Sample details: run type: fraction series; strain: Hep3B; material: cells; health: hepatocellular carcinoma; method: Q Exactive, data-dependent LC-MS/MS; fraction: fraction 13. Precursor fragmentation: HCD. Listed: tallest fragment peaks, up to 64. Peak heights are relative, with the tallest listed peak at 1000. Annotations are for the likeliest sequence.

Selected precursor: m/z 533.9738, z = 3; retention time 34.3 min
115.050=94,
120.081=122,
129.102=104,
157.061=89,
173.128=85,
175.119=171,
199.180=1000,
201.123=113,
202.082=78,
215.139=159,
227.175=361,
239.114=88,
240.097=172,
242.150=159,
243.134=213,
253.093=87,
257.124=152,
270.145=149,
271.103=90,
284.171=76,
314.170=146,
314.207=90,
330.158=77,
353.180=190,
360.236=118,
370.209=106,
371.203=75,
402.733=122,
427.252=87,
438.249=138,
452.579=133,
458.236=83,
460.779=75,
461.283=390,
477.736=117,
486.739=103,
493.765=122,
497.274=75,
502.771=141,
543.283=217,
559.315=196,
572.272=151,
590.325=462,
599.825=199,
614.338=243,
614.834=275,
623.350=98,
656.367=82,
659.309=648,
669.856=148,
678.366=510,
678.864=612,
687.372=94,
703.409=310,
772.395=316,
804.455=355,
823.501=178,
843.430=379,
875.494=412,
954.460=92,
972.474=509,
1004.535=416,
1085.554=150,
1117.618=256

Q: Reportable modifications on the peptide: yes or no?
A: No, none to report.

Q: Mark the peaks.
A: y1 +R = 175.119, y3 +GK = 360.236, y4 +T = 461.283, y5 +E = 590.325, y6 +L = 703.409, y7 +T = 804.455, y7^2+ = 402.733, y8 +A = 875.494, y8^2+ = 438.249, y9 +E = 1004.535, y9^2+ = 502.771, y10 +L = 1117.618, y10^2+ = 559.315, y12^2+ +QQ = 687.372, b2 +LL = 227.175, y9-18^2+ = 493.765, y11-18^2+ = 614.338, y11-17^2+ = 614.834, y12-18^2+ = 678.366, y12-17^2+ = 678.864, a2 = 199.180, internal-TL = 215.139, internal-LQ = 242.150, internal-LE = 243.134, internal-QQ = 257.124, internal-LEA = 314.170, internal-LQQ = 370.209

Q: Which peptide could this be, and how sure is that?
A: LLQQLEATLETGKR (confident, 99%)

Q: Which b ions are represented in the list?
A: b2.

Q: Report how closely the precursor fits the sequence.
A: Calculated m/z 533.9737 implies an error of +0.2 ppm.

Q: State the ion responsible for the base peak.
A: It is a2 at m/z 199.180: the first 2 residues (LL), charge 1+, minus CO.